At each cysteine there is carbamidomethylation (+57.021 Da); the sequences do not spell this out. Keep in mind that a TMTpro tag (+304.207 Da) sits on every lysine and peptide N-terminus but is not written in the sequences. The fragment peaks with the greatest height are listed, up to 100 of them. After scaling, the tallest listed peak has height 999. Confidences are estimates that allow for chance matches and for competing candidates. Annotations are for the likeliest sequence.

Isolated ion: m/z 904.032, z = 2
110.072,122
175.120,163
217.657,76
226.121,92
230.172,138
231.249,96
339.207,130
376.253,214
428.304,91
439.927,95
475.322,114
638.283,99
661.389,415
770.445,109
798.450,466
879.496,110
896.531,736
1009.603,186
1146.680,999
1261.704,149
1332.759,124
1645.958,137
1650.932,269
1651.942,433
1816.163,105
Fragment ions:
* 175.120 = y1
* 896.531 = y8
* 1009.603 = y9
* 1146.680 = y10
* 1261.704 = y11
* 1332.759 = y12
* 376.253 = b1
* 475.322 = b2
* 661.389 = b4
* 798.450 = b5
* 879.496 = y8-NH3
* 226.121 = int. PQ
* 339.207 = int. IPQ
* 110.072 = H immonium
Ranking:
* AVADHIPQLVQGVR	0.99
Mods: only the fixed ones
Elemental formula: C74[13C]7H136N22[15N]2O22
Cleavages seen: 7 of 13
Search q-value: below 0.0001
Source protein: Talin-2 (Tln2, Q71LX4)
Position in protein: 961-974
Taxon: Mus musculus
Order not shown by the fragments: P7-V13

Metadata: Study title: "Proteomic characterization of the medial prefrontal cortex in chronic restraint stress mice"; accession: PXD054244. The biological material was derived from Mus musculus. Conditions of this sample: material: medial prefrontal cortex. Digested with trypsin. Instrument: Orbitrap Fusion Lumos.